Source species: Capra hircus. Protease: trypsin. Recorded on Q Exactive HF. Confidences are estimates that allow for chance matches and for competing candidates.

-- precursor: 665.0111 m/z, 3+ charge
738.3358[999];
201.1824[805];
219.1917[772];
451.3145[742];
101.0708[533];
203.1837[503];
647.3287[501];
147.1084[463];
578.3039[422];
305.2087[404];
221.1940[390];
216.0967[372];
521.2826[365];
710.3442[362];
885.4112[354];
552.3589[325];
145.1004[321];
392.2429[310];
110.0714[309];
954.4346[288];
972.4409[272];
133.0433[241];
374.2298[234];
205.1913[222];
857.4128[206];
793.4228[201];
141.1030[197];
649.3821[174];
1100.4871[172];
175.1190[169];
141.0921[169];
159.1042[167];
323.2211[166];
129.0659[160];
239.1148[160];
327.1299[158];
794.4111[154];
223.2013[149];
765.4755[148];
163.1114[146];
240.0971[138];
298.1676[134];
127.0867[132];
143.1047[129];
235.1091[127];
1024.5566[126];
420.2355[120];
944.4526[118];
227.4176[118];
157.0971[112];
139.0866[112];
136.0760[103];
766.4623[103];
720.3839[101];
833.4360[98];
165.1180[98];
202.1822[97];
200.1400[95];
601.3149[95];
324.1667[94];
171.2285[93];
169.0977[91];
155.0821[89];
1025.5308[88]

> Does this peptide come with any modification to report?
Yes. What should be reported: an iTRAQ 8-plex tag on the N-terminus, carbamidomethylation on C4 and an iTRAQ 8-plex tag on K12.

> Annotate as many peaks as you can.
451.3145,y1+ +K[iTRAQ8plex]
552.3589,y2+ +T
765.4755,y4+ +VN
392.2429,b1+ +[iTRAQ8plex]-S
521.2826,b2+ +E
578.3039,b3+ +G
738.3358,b4+ +C[Carbamidomethyl]
885.4112,b5+ +F
972.4409,b6+ +S
1100.4871,b7+ +Q
649.3821,y3-NH3+
374.2298,y4-H2O++
954.4346,b6-H2O+
710.3442,a4+
857.4128,a5+
101.0708,immonium Q
133.0433,immonium C(cam)
305.2087,intact tag

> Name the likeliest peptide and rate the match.
[iTRAQ8plex]-SEGC[Carbamidomethyl]FSQQVNTK[iTRAQ8plex]
Est. probability: 0.99
Other possibilities: none close

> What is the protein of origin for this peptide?
Alpha-2-macroglobulin bait region domain-containing protein (A0A8C2NDC4), residues 281 to 292; the same sequence is also encoded elsewhere (other genes: 3).